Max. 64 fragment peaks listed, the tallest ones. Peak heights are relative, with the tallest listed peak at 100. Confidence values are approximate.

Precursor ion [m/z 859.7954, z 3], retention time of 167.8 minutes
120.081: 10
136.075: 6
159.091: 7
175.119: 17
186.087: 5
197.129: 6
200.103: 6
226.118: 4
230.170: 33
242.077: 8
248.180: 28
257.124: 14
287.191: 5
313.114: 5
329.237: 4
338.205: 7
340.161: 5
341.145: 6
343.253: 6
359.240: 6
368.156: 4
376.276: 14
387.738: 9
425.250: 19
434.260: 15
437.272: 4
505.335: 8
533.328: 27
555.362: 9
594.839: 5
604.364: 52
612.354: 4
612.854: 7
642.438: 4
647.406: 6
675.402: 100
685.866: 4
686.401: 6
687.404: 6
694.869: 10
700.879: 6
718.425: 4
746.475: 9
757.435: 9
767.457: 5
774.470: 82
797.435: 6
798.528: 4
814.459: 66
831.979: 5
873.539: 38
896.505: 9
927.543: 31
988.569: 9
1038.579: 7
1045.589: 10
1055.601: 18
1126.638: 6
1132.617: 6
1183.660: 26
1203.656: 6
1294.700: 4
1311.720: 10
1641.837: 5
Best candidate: [TMT6plex]-GFVAAVVNGSAQGAQIGAMLM[Oxidation]AIR - weak; else [TMT6plex]-GFVAAVVNGSAQGAQIGAM[Oxidation]LMAIR - weak
Localization is not certain.
Protein: Thymidine phosphorylase (TYMP, P19971)
Fragment ions for the first candidate: 120.081 (imm(F)), 175.119 (y1), 186.087 (int(QG)), 200.103 (int(AQ)), 230.170 (tag ion), 257.124 (int(AQG)), 287.191 (b1), 359.240 (y3), 434.260 (b2), 505.335 (a3), 533.328 (b3), 555.362 (y5-64), 604.364 (b4), 647.406 (a5), 675.402 (b5), 686.401 (y6-64), 746.475 (a6), 757.435 (y7-64), 774.470 (b6), 814.459 (y8-64), 873.539 (b7), 927.543 (y9-64), 1055.601 (y10-64), 1126.638 (y11-64), 1183.660 (y12-64), 1311.720 (y13-64)

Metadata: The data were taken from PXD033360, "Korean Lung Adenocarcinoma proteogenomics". The sample under study is from Homo sapiens. Sample conditions: material: lung tissue; clinical group: never-smoker lung adenocarcinoma without EGFR or ALK alteration; extract: tryptic peptides, high-pH reversed-phase fraction, global proteome; fraction: 23. The peptides come from proteins digested with trypsin. Recorded with HCD fragmentation (instrument: Q Exactive).